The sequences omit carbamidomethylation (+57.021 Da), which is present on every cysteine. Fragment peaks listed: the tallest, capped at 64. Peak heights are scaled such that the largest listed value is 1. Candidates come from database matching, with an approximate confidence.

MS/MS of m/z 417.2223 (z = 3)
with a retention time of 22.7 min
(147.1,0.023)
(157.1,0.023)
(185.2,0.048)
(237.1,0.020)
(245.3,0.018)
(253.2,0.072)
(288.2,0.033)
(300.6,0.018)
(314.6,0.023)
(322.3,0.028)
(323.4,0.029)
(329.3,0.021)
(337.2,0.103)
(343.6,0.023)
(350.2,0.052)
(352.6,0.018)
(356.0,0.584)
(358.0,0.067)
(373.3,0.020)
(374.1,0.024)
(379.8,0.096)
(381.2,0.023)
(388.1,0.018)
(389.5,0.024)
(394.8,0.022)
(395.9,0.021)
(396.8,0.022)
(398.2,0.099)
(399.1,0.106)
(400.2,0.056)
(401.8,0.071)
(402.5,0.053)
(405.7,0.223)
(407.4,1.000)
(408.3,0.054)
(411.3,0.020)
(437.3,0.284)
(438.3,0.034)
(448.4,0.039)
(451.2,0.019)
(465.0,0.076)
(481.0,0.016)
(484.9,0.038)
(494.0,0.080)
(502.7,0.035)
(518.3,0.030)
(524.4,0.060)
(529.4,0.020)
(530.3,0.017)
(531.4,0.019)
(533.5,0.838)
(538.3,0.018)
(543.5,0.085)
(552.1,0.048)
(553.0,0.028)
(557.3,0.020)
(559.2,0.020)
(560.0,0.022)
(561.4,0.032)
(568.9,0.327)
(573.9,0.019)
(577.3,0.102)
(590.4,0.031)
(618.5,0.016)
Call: LAHDVHETTVK
P(correct): 99%
Other possibilities: n/a
Calculated monoisotopic mass: 1248.6463 Da | Error: -0.9 ppm | Share of listed intensity explained: 67% | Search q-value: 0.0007 | Neutral mass: 1248.645 Da | Cleavage: one end was not made by the enzyme
Ion assignments:
147.1	y1
157.1	a2
185.2	b2
322.3	b3
337.2	b6(2+)
356.0	y9(3+)
379.8	y10(3+)
407.4	y7(2+)
437.3	b4
438.3	b4 M+1
448.4	y4
494.0	b9-18(2+)
533.5	y9(2+)
543.5	b10-18(2+)
568.9	y10(2+)
577.3	y5

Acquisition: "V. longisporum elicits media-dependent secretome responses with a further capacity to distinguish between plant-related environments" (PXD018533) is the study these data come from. Species sampled: Verticillium longisporum. The study compares the secreted proteins (exoproteome) of the vascular plant pathogen Verticillium longisporum grown in different media, including non-plant media, pectin-rich simulated xylem medium and xylem sap extracted from Brassica napus. Pre-grown mycelium was shifted into each medium for four days, and supernatant proteins were analysed by gel-based label-free LC-MS/MS. Experimental condition: strain: Vl43; material: culture supernatant (exoproteome); medium: simulated xylem medium; time: 4 days in test medium after 4 days pre-culture. Proteins were cut into peptides with trypsin. Acquisition: CID on LTQ Orbitrap Velos. MS2 resolution: low (0.5 m/z tolerance).